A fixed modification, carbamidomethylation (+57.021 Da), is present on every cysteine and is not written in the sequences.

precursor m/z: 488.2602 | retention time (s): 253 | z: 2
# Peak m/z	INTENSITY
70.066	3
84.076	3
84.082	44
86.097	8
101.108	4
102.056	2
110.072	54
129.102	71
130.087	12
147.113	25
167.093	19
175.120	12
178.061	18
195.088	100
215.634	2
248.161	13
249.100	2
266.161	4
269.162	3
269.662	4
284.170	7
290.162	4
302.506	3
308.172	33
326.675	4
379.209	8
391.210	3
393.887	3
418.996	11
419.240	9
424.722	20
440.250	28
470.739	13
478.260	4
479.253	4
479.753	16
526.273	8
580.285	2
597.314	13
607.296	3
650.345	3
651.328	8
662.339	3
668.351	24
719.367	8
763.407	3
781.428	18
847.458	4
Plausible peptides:
- GHLAAAGNHK (confidence 0.99)
Molecular formula: C41H66N16O12
Theoretical neutral mass: 974.5046 Da
Error: +1.3 ppm
Matched intensity: 73%
Bonds covered: 6 of 9
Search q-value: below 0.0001
Protein match: Endonuclease (100120468, A0A7M7Q263)
Species: Nasonia vitripennis
Precursor neutral mass: 974.506 Da
Order taken from the database: G1-H2, A6-N8
Fragment assignments:
84.082 → K-NH3 immonium
86.097 → L/I immonium
101.108 → K immonium
110.072 → H immonium
129.102 → y1-H2O
130.087 → y1-NH3
147.113 → y1
167.093 → a2
195.088 → b2
266.161 → y2-H2O
284.170 → y2
290.162 → b3-H2O
308.172 → b3
379.209 → b4
479.253 → prec-H2O++
479.753 → prec-NH3++
526.273 → y5
580.285 → y6-NH3
597.314 → y6
651.328 → y7-NH3
668.351 → y7
781.428 → y8

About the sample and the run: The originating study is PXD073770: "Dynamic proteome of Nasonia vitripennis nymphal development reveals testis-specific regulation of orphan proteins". Biological source: Nasonia vitripennis. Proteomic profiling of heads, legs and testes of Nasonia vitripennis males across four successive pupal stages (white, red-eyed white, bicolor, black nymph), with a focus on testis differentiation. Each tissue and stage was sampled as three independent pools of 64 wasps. The protease here was trypsin. Which instrument? Q Exactive HF.